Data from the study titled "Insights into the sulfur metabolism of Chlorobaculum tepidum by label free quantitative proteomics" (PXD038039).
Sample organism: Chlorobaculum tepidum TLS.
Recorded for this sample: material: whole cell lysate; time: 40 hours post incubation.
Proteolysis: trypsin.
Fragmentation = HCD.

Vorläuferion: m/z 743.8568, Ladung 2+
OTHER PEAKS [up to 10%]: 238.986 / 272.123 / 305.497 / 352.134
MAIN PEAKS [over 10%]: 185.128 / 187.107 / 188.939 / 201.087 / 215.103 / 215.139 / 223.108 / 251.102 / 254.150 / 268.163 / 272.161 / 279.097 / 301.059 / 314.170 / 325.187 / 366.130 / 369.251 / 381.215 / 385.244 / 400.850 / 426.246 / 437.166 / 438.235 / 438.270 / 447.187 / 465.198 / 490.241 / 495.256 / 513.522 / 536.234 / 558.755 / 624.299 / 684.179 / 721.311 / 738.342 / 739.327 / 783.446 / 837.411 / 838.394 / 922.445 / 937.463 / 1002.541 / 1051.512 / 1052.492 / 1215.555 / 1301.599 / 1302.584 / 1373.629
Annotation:
y3	381.215
y4	438.235
y5	495.256
y6	624.299
y7	739.327
y8	838.394
y9	937.463
y10	1052.492
y11	1215.555
y12	1302.584
y13	1373.629
b2	185.128
b3	272.161
y7-H2O	721.311
b3-H2O	254.150
internal DV-CO	187.107
internal DV	215.103
internal SY-CO	223.108
internal SY	251.102
internal YD	279.097
internal DVV	314.170
internal SYD	366.130
internal ASYD	437.166
internal SYDV	465.198
Best candidate: LASYDVVN(+0.98)EGGYAK - almost certain
Theoretical neutral mass: 1485.6987 Da
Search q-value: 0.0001
From protein: Chaperone protein DnaK (dnaK, Q8KEP3)
Location: 86-99
Taxon: Chlorobaculum tepidum
Precursor neutral mass: 1485.699 Da
Order not fixed by the main ion series: Y12-K14